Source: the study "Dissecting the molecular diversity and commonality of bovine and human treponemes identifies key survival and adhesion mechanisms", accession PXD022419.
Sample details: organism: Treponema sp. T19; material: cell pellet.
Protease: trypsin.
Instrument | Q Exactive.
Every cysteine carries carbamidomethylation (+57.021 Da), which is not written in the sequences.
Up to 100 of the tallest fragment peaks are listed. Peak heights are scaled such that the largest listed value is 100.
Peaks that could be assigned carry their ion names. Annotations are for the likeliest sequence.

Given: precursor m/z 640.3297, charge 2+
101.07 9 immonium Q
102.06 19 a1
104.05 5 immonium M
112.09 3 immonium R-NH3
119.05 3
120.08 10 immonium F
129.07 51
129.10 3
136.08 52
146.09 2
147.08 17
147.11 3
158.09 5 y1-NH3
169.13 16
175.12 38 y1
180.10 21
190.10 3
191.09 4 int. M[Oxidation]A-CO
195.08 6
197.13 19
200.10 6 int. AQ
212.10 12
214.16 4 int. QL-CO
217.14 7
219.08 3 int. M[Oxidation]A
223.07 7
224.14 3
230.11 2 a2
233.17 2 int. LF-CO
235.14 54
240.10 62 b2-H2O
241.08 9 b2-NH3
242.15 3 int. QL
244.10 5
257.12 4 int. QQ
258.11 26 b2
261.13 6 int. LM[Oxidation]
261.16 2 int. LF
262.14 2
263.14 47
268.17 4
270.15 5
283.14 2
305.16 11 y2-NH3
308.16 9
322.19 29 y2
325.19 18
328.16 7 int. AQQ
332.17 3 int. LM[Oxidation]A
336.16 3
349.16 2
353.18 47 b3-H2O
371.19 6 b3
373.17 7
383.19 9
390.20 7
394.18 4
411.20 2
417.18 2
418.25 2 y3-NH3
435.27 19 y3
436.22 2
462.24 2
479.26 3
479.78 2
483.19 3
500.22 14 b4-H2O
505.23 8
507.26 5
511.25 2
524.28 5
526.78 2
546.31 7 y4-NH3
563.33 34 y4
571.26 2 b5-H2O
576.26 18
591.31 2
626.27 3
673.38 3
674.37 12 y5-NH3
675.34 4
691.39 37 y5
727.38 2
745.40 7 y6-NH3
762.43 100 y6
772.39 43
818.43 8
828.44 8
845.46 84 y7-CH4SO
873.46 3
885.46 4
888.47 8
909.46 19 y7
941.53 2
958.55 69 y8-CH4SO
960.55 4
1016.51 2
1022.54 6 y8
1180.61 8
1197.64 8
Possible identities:
1) EQLM[Oxidation]AQQLFR [0.99]
Modifications: oxidation on M4 | Molecular formula: C55H90N16O17S | Calculated mass: 1278.6391 Da | Precursor mass error: +4.5 ppm | Intensity explained: 56% | Protein: Cyclohex-1-ene-1-carbonyl-CoA dehydrogenase (HMPREF9195_00088, A0AA87THK4) | Residues: 8-17 | Measured neutral mass: 1278.645 Da | Residues whose order the peaks leave open: E1-Q2